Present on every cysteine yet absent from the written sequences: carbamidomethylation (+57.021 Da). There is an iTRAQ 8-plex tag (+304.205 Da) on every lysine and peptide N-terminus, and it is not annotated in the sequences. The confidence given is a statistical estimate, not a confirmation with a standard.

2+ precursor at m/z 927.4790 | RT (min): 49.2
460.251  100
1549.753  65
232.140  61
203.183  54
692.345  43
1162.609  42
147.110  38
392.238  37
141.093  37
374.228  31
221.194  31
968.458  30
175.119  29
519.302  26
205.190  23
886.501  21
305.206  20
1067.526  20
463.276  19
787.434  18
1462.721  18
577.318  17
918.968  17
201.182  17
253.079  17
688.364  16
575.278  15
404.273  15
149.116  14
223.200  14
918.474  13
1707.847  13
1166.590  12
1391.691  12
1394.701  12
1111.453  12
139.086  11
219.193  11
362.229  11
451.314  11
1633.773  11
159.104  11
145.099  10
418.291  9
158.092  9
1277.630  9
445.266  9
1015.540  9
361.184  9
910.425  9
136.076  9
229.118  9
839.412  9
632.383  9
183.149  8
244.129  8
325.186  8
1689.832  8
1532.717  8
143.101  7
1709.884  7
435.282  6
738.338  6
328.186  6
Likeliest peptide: SANDFEVVLDVEGR
How sure: 99%
Calculated mass: 1852.9474 Da
Mass error: -2.1 ppm
Matched intensity: 51%
Bond coverage: 13 of 13
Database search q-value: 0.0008
Stretches of unproven order: none
Peak assignments:
158.092,y1-NH3
175.119,y1
229.118,int. EV
232.140,y2
328.186,int. EVV
361.184,y3
392.238,b1
435.282,a2
445.266,b2-H2O
460.251,y4
463.276,b2
575.278,y5
577.318,b3
688.364,y6
692.345,b4
787.434,y7
839.412,b5
886.501,y8
918.474,p-H2O++
918.968,p-NH3++
968.458,b6
1015.540,y9
1067.526,b7
1162.609,y10
1166.590,b8
1277.630,y11
1391.691,y12
1394.701,b10
1462.721,y13

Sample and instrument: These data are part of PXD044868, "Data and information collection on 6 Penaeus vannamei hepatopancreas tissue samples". The sample was prepared from Penaeus vannamei. Sample conditions: material: hepatopancreas; treatment: white spot syndrome virus infection; time: 12 h post infection. Digestion of the proteins employed trypsin. For these measurements the instrument was Q Exactive HF.